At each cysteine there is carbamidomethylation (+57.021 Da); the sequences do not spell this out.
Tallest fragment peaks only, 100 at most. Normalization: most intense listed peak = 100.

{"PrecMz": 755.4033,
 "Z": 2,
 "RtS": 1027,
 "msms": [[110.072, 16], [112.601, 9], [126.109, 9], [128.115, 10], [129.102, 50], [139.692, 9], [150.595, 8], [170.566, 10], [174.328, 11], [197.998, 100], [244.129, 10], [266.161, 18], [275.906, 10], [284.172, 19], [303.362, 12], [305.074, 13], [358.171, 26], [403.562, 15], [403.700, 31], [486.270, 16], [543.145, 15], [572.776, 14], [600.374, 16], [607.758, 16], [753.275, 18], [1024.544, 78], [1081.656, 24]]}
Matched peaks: {"284.172": "y(2) +HK", "1024.544": "y(9)", "358.171": "b(3) +KND", "486.270": "b(4) +K", "129.102": "y(1)-H2O", "266.161": "y(2)-H2O", "110.072": "immonium H"}
ID: KNDKPETQTAIHK 0.90
Modified residues: none; Formula: C64H108N20O22; Error: -1.8 ppm; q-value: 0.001; Species: Schistosoma mansoni; Order taken from the database: K1-D3, P5-I11, H12-K13

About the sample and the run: The sample derives from Schistosoma mansoni. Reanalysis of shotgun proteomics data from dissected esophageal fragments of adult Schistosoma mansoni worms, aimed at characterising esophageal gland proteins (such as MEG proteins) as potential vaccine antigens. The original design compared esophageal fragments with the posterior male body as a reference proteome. Experimental condition: material: esophageal fragment of adult worm; time: adult, 45 days after mouse infection. Cleaved with trypsin. The spectra were recorded on Q Exactive HF.